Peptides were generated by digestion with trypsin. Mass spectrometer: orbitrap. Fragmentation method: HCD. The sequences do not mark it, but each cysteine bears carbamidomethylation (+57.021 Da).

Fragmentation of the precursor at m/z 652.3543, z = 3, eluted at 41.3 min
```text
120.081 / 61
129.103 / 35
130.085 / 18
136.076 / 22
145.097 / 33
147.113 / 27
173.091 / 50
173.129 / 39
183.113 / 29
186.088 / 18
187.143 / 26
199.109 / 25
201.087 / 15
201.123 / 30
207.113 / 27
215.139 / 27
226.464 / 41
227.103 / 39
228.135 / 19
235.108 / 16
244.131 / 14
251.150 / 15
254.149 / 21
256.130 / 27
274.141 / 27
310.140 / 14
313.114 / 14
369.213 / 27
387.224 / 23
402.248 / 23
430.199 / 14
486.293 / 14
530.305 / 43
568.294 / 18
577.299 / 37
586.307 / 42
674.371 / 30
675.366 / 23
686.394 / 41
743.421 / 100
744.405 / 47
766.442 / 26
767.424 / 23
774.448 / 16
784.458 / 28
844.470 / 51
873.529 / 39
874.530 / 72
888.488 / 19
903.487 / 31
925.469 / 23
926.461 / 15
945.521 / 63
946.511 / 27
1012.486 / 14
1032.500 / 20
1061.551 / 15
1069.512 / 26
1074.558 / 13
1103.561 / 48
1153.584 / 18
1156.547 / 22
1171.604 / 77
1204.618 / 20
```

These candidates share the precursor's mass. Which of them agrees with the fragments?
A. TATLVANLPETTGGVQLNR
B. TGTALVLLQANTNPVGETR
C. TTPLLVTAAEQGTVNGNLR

A, namely TATLVANLPETTGGVQLNR.

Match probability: 99%
Peak labels: 145.097 a2+ | 173.091 b2+ | 186.088 AN internal | 187.143 TL-CO internal | 199.109 PE-CO internal | 215.139 TL internal | 227.103 PE internal | 228.135 NL internal | 256.130 b3-H2O+ | 274.141 b3+ | 369.213 b4-H2O+ | 387.224 b4+ | 402.248 y3+ | 486.293 b5+ | 530.305 y4+ | 577.299 y11-H2O++ | 586.307 y11++ | 686.394 y6+ | 743.421 y7+ | 766.442 b8-H2O+ | 767.424 b8-NH3+ | 784.458 b8+ | 844.470 y8+ | 945.521 y9+ | 1074.558 y10+ | 1153.584 y11-H2O+ | 1171.604 y11+